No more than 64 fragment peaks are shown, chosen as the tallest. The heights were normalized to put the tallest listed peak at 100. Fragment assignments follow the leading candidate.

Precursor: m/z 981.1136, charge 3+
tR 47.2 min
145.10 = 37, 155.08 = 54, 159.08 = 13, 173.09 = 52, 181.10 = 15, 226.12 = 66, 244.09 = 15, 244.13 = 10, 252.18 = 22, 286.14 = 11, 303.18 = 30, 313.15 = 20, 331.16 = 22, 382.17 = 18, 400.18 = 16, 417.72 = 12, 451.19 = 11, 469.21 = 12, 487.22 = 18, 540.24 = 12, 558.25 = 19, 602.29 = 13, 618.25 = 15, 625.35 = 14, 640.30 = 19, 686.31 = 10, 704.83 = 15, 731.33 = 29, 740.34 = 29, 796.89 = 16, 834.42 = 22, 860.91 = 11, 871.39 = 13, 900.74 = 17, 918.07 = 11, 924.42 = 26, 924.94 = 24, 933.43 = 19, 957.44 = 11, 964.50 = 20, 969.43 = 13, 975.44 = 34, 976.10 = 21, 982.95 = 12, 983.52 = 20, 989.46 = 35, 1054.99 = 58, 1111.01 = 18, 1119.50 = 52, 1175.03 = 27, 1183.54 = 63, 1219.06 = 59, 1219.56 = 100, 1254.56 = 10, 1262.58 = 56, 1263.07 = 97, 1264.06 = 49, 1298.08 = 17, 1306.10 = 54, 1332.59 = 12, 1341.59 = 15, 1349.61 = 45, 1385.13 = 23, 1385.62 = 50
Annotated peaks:
303.18,y2+ +QR
834.42,y7+
417.72,y7++
640.30,y10++ +REC[+57.0215]
704.83,y11++ +E
740.34,y12++ +A
796.89,y13++ +L
860.91,y14++ +Q
924.94,y15++ +Q
989.46,y16++ +E
1054.99,y17++ +M
1119.50,y18++ +E
1183.54,y19++ +Q
1219.06,y20++ +A
1262.58,y21++ +S
1306.10,y22++ +S
1349.61,y23++ +S
1385.13,y24++ +A
173.09,b2+ +AT
244.13,b3+ +A
331.16,b4+ +S
731.33,y12-H2O++
1111.01,y18-NH3++
1175.03,y19-NH3++
155.08,b2-H2O+
226.12,b3-H2O+
313.15,b4-H2O+
400.18,b5-H2O+
487.22,b6-H2O+
558.25,b7-H2O+
686.31,b8-H2O+
145.10,a2+
975.44,precursor-NH3+++
159.08,int(AS)
1219.56,y20++ iso1
1385.62,y24++ iso1
Peptide matches:
- ATASSSAQEMEQQLAEREC[+57.0215]PPHAEQR: 0.99
Formula: C117H189N39O46S2 | Calculated mass: 2940.3090 Da | Backbone bonds with an ion: 17 of 25 | From protein: COP9 signalosome complex subunit 7b (COPS7B, Q9H9Q2) | Species: Homo sapiens | Measured neutral mass: 2940.319 Da | Order not fixed by the main ion series: A1-T2, R17-C19, P20-E24, Q25-R26

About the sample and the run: The material is from Homo sapiens. Conditions of this sample: extract: whole proteome; method: triplex SILAC (light/medium/heavy), basic reversed-phase fractionation, Q Exactive; silac mix: light DMSO, medium lenalidomide 1 uM, heavy lenalidomide 10 uM; fraction: 10. Enzyme used for proteolysis: trypsin. For these spectra the fragmentation method was HCD.